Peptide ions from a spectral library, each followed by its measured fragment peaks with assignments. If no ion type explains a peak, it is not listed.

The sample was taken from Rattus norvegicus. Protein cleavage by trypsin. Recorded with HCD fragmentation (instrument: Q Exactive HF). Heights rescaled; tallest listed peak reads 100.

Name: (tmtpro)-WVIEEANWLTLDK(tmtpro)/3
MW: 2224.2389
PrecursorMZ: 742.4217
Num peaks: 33
158.092 3 AN-CO internal
159.092 100 imm(W)
183.077 4 EA-H2O internal
186.087 7 AN internal
187.144 7 LT-CO internal
197.128 5 LT-H2O internal
201.087 5 EA internal
201.123 4 LD-CO internal
215.139 6 LT internal
229.118 3 LD internal
241.082 6 EE-H2O internal
243.134 7 IE internal
259.092 11 EE internal
273.134 5 NW-CO internal
301.130 3 NW internal
305.214 24 tag ion
372.176 3 IEE internal
451.320 64 y1
463.298 7 a1
491.294 27 b1
566.347 43 y2
590.362 60 b2
675.450 3 a3
679.431 17 y3
703.446 45 b3
780.479 23 y4
832.489 35 b4
893.564 5 y5
933.534 3 a5
961.532 22 b5
1032.567 14 b6
1118.614 3 a7
1146.612 22 b7
Match probability: 0.99

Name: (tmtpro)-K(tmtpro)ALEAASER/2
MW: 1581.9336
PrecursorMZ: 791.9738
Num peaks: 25
158.093 13 y1-NH3
175.119 98 y1
287.135 4 y2-NH3
304.162 10 y2
305.214 23 tag ion
374.167 9 y3-NH3
391.193 12 y3
462.230 12 y4
515.258 4 y5-H2O
525.844 17 b4++
533.268 100 y5
561.362 16 b5++
596.881 12 b6++
631.391 5 b7-H2O++
662.310 13 y6
709.523 7 a1
737.517 23 b1
775.396 11 y7
782.968 7 precursor-H2O++
783.461 11 precursor-NH3++
808.553 11 b2
846.432 31 y8
921.639 8 b3
1050.680 12 b4
1121.716 5 b5
Match probability: 0.99

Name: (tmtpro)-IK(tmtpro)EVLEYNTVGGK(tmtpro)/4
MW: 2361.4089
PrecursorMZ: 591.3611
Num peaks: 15
136.076 68 imm(Y)
305.215 34 tag ion
390.304 6 a1
418.299 20 b1
425.804 12 b2++
451.320 46 y1
490.326 57 b3++
508.342 21 y2
539.860 58 b4++
565.364 100 y3
596.402 49 b5++
660.924 78 b6++
664.433 11 y4
742.457 9 b7++
799.479 9 b8++
Match probability: 0.99

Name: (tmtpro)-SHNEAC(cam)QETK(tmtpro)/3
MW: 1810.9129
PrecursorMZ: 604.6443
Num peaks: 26
256.150 7 b2-H2O++
265.156 44 b2++
297.119 5 NEA-H2O internal
305.214 32 tag ion
313.172 4 b3-H2O++
315.130 8 NEA internal
322.177 100 b3++
364.251 5 a1
378.186 9 b4-NH3++
386.699 60 b4++
392.246 41 b1
413.704 4 b5-NH3++
422.217 30 b5++
451.320 42 y1
501.310 13 a2
502.234 4 b6++
511.295 8 b2-H2O
529.305 43 b2
552.368 41 y2
643.348 11 b3
663.399 8 y3-H2O
681.409 17 y3
744.395 9 a4
772.390 9 b4
792.441 5 y4-NH3
809.467 7 y4
Match probability: 0.99

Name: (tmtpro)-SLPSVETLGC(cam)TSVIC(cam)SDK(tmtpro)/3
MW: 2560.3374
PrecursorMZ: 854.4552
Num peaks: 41
167.082 8 PS-H2O internal
171.113 7 LG internal
185.092 8 PS internal
187.108 6 SV internal
187.144 10 TL-CO internal
190.064 4 GC(cam)-CO internal
201.123 6 VE-CO internal
213.087 16 ET-H2O internal
215.139 11 TL internal
218.059 11 GC(cam) internal
229.119 9 VE internal
231.097 5 ET internal
272.161 4 TLG internal
274.122 4 IC(cam) internal
305.214 32 tag ion
316.150 5 SVE internal
364.251 4 a1
392.246 47 b1
413.203 7 PSVE internal
451.320 100 y1
477.335 13 a2
487.320 13 b2-H2O
505.331 100 b2
566.347 24 y2
653.379 41 y3
671.405 48 b4-H2O
689.416 55 b4
760.489 13 a5
770.474 15 b5-H2O
788.484 46 b5
813.410 47 y4
889.529 4 a6
917.526 37 b6
926.494 37 y5
1000.564 31 b7-H2O
1018.574 29 b7
1025.563 5 y6
1112.594 5 y7
1113.652 5 b8-H2O
1131.657 9 b8
1188.678 11 b9
Match probability: 0.99